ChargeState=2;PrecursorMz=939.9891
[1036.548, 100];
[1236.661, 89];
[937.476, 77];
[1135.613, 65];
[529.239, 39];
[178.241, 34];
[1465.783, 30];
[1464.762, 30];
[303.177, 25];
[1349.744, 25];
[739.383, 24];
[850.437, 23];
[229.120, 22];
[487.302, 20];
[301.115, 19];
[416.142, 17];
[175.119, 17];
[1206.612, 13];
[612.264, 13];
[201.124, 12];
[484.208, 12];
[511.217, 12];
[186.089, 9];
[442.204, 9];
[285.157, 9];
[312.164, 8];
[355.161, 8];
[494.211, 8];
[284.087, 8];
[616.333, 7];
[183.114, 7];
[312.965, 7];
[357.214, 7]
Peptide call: LDGEDLTVVSSFEAIGAR - fairly confident, 90%
Mods: none | Molecular formula: C81H131N21O30 | Calculated monoisotopic mass: 1877.9371 Da | Mass error: +14.1 ppm | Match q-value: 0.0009 | Measured neutral mass: 1877.964 Da
Peaks accounted for: 175.119 -> y1; 201.124 -> a2; 229.120 -> b2; 303.177 -> y3; 487.302 -> y5; 616.333 -> y6; 850.437 -> y8; 937.476 -> y9; 1036.548 -> y10; 1135.613 -> y11; 1236.661 -> y12; 1349.744 -> y13; 1464.762 -> y14

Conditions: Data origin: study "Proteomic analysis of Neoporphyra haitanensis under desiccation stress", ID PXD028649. Taxonomy: Pyropia haitanensis. Freeze-dried thalli lysed in SDT buffer, acetone-precipitated, trypsin-digested, desalted; peptides fractionated and analysed by nano-LC (Easy-nLC 1200, PepMap C18) MS/MS on an Orbitrap Fusion Lumos; label-free quantification. Experimental condition: material: thalli; treatment: hydrated (control). Proteins were digested with trypsin. Instrument used: Orbitrap Fusion Lumos. Fragmentation used: HCD.